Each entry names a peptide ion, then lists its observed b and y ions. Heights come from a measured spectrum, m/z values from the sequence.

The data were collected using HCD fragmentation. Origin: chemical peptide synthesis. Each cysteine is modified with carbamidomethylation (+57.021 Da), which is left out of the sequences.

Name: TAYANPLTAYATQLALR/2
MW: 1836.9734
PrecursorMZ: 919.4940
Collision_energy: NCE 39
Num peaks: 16
173.0921 452 b2
175.1190 999 y1
336.1554 610 b3
359.2401 161 y3
407.1925 194 b4
472.3242 126 y4
701.4304 190 y6
731.3723 106 b7
772.4676 291 y7
935.5309 450 y8
1006.5680 458 y9
1107.6157 514 y10
1220.6997 166 y11
1317.7526 904 y12
1431.7954 184 y13
1502.8325 145 y14

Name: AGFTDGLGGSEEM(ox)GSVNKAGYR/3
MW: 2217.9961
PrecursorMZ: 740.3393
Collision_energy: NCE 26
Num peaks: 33
129.0659 12 b2
175.1190 18 y1
276.1343 104 b3
338.1823 7 y2
377.1819 79 b4
395.2037 31 y3
466.2408 46 y4
492.2089 68 b5
549.2303 17 b6
549.7717 32 y10 2+
594.3358 14 y5
614.2930 28 y11 2+
662.3144 69 b7
678.8143 31 y12 2+
708.3787 28 y6
719.3359 52 b8
722.3303 59 y13 2+
750.8410 194 y14 2+
779.3517 999 y15 2+
807.4471 10 y7
835.8938 137 y16 2+
864.4045 503 y17 2+
894.4792 10 y8
912.9070 21 b19 2+
921.9180 458 y18 2+
951.5007 46 y9
972.4418 381 y19 2+
1045.9761 29 y20 2+
1074.4867 23 y21 2+
1098.5360 18 y10
1227.5786 14 y11
1356.6212 9 y12
1557.6962 8 y15

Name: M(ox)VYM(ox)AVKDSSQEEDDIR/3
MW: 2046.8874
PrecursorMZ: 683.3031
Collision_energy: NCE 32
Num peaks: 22
175.1190 148 y1
247.1111 348 b2
288.2030 999 y2
403.2299 105 y3
410.1744 179 b3
518.2569 130 y4
557.2098 40 b4
628.2469 35 b5
647.2995 294 y5
661.2969 200 y11 2+
710.8312 116 y12 2+
727.3154 84 b6
746.3497 183 y13 2+
776.3421 389 y6
819.8674 214 y14 2+
901.3991 600 y15 2+
904.4007 157 y7
950.9333 84 y16 2+
991.4327 125 y8
1078.4647 176 y9
1193.4917 241 y10
1321.5867 107 y11

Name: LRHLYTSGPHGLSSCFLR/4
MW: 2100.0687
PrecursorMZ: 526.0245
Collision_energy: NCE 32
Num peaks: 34
175.1190 298 y1
204.1293 126 b3 2+
260.6714 154 b4 2+
270.1924 173 b2
288.2030 193 y2
342.2030 254 b5 2+
388.2087 307 b10 3+
392.7269 74 b6 2+
407.2514 787 b3
435.2714 386 y3
444.9106 103 b12 3+
464.7536 151 b8 2+
473.9212 84 b13 3+
513.2800 119 b9 2+
520.3354 809 b4
538.7689 78 y9 2+
581.8094 110 b10 2+
587.2953 182 y10 2+
595.3021 260 y4
610.3202 256 b11 2+
615.8060 248 y11 2+
659.3221 683 y12 2+
663.3355 46 y17 3+
682.3341 296 y5
683.3987 165 b5
709.8459 999 y13 2+
753.8942 64 b14 2+
769.3661 605 y6
791.3776 460 y14 2+
847.9196 42 y15 2+
882.4502 242 y7
928.4999 137 b8
939.4717 619 y8
1076.5305 90 y9

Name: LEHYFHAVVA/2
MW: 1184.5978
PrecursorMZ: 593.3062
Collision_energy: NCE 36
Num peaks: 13
189.1234 129 y2
243.1339 53 b2
380.1928 132 b3
414.1954 999 b6 2+
449.7140 539 b7 2+
496.2878 11 y5
499.2481 62 b8 2+
543.2562 73 b4
690.3246 148 b5
827.3835 140 b6
898.4206 160 b7
943.4785 8 y8
997.4890 25 b8

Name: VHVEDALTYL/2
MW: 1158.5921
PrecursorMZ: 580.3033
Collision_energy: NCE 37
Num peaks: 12
132.1019 245 y1
237.1346 756 b2
295.1652 504 y2
326.1585 15 b6 2+
336.2030 458 b3
396.2129 17 y3
433.2243 33 b8 2+
465.2456 149 b4
580.2725 350 b5
651.3097 999 b6
764.3937 284 b7
865.4414 126 b8

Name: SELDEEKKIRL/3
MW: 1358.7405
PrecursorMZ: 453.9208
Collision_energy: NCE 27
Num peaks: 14
132.1019 78 y1
217.0819 185 b2
288.2030 8 y2
329.2421 22 y5 2+
393.7634 19 y6 2+
401.2871 16 y3
458.2847 72 y7 2+
515.7982 244 y8 2+
529.3820 31 y4
572.3402 999 y9 2+
614.8303 8 b10 2+
636.8615 111 y10 2+
657.4770 14 y5
786.5196 16 y6

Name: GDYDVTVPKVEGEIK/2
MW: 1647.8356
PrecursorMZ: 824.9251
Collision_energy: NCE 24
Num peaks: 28
147.1128 64 y1
173.0557 5 b2
260.1969 155 y2
336.1190 24 b3
446.2609 75 y4
450.2635 29 y8 2+
451.1460 184 b4
550.2144 198 b5
550.3215 56 y10 2+
575.3035 43 y5
599.8557 141 y11 2+
651.2620 122 b6
657.3692 79 y12 2+
674.3719 36 y6
738.9009 310 y13 2+
750.3304 110 b7
751.8723 9 b14 2+
796.4143 15 y14 2+
802.4669 21 y7
899.5197 999 y8
998.5881 167 y9
1074.5466 23 b10
1099.6357 394 y10
1198.7042 44 y11
1203.5892 25 b11
1313.7311 28 y12
1389.6532 88 b13
1502.7373 32 b14

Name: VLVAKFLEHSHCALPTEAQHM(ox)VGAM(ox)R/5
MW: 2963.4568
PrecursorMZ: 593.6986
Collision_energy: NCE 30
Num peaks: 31
175.1190 68 y1
213.1598 472 b2
312.2282 97 b3
322.1544 13 y2
348.6620 15 y6 2+
383.2653 26 b4
393.1915 15 y3
417.1915 94 y7 2+
450.2129 154 y4
453.8763 308 y12 3+
474.5835 251 b12 3+
481.2208 16 y8 2+
498.2625 220 b13 3+
516.7393 90 y9 2+
549.2814 231 y5
581.2606 178 y10 2+
631.3562 138 b11 2+
680.3109 999 y12 2+
696.3168 114 y6
711.3701 189 b19 3+
711.3715 189 b12 2+
736.8528 84 y13 2+
746.8901 657 b13 2+
769.6857 42 y20 3+
772.3714 27 y14 2+
803.4321 213 b14 2+
818.7086 125 y21 3+
833.3757 131 y7
861.4069 22 y22 3+
961.4342 54 y8
1032.4713 21 y9

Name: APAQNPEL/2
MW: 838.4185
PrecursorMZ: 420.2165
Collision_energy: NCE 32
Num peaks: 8
132.1019 386 y1
169.0972 113 b2
240.1343 52 b3
358.1973 67 y3
368.1928 160 b4
482.2358 999 b5
579.2885 50 b6
708.3311 68 b7

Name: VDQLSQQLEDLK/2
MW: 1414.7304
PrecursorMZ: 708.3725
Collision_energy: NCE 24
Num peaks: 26
147.1128 170 y1
215.1026 136 b2
260.1969 194 y2
343.1612 791 b3
375.2238 242 y3
437.2375 5 y7 2+
456.2453 290 b4
480.7535 22 y8 2+
504.2664 255 y4
537.2955 14 y9 2+
543.2773 82 b5
601.3248 335 y10 2+
617.3505 194 y5
658.8383 98 y11 2+
671.3359 66 b6
745.4091 210 y6
799.3945 71 b7
873.4677 235 y7
912.4785 69 b8
960.4996 999 y8
1041.5211 48 b9
1073.5837 353 y9
1156.5481 55 b10
1201.6423 53 y10
1269.6321 44 b11
1316.6692 39 y11

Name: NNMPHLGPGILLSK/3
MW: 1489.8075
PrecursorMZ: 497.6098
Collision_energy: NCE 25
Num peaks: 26
147.1128 35 y1
229.0931 204 b2
230.6601 43 y4 2+
234.1448 66 y2
297.6263 7 b5 2+
347.2289 79 y3
354.1683 8 b6 2+
360.1336 59 b3
364.2393 115 y7 2+
382.6790 7 b7 2+
392.7500 29 y8 2+
449.2920 23 y9 2+
460.3130 111 y4
517.8215 358 y10 2+
566.3478 999 y11 2+
573.3970 19 y5
594.2453 12 b5
630.4185 69 y6
631.8681 329 y12 2+
672.8583 43 b13 2+
688.8896 233 y13 2+
727.4713 76 y7
764.3508 6 b7
784.4927 172 y8
897.5768 90 y9
1034.6357 8 y10

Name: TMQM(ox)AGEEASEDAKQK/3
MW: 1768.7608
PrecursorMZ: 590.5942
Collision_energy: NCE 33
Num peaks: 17
147.1128 493 y1
275.1714 233 y2
359.6901 118 y6 2+
403.2061 388 y7 2+
403.2664 170 y3
438.7247 385 y8 2+
474.3035 262 y4
503.2460 308 y9 2+
589.3304 526 y5
596.2780 471 y11 2+
631.7966 467 y12 2+
705.3143 999 y13 2+
718.3730 320 y6
805.4050 902 y7
876.4421 423 y8
1005.4847 328 y9
1191.5488 334 y11

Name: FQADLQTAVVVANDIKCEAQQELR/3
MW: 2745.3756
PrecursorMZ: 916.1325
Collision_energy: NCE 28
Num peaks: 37
175.1190 24 y1
276.1343 724 b2
288.2030 29 y2
347.1714 155 b3
417.2456 11 y3
462.1983 135 b4
545.3042 14 y4
575.2824 85 b5
581.2877 20 y9 2+
637.8297 43 y10 2+
673.3628 16 y5
695.3432 15 y11 2+
703.3409 48 b6
744.3999 33 y6
752.3646 33 y12 2+
787.8832 83 y13 2+
804.3887 24 b7
837.4174 84 y14 2+
873.4424 12 y7
875.4258 24 b8
886.9516 155 y15 2+
936.4858 153 y16 2+
937.4775 61 b17 2+
972.0044 227 y17 2+
974.4942 20 b9
1022.5282 405 y18 2+
1033.4731 68 y8
1073.5626 14 b10
1086.5575 410 y19 2+
1143.0995 191 y20 2+
1161.5681 42 y9
1200.6130 322 y21 2+
1236.1316 999 y22 2+
1274.6521 31 y10
1503.7220 20 y12
1574.7592 36 y13
1673.8275 27 y14